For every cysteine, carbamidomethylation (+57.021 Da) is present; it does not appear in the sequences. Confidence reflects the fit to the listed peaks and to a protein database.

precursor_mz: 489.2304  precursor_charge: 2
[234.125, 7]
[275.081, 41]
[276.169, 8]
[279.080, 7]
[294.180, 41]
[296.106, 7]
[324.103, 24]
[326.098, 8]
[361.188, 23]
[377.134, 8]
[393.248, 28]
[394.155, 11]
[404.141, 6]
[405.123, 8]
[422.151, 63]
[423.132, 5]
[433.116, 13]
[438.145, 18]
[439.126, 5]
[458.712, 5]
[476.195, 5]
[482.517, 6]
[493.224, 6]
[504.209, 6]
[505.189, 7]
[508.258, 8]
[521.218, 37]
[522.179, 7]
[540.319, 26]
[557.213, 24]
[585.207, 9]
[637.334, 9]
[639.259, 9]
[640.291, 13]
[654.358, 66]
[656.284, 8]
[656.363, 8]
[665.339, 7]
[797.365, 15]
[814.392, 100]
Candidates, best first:
1. YCNFVFK	0.99
Chemical formula: C47H64N10O11S
Calculated monoisotopic mass: 976.4477 Da
Precursor error: -1.5 ppm
Explained intensity: 77%
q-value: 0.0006
Precursor neutral mass: 976.446 Da
Residues the ladder does not order: F6-K7
Matched peaks:
275.08,CN internal
276.17,y(2)-H2O
294.18,y(2)
296.11,a(2)
324.10,b(2)
361.19,NFV internal
393.25,y(3)
422.15,CNF internal
438.15,b(3)
508.26,NFVF internal
521.22,CNFV internal
540.32,y(4)
557.21,a(4)
585.21,b(4)
637.33,y(5)-NH3
654.36,y(5)
797.37,y(6)-NH3
814.39,y(6)

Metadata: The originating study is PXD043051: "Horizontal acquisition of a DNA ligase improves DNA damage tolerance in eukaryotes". The sample was taken from Adineta vaga. Sample details: material: whole animal soluble protein extract. Enzyme used for proteolysis: trypsin. Acquisition was done on timsTOF Pro.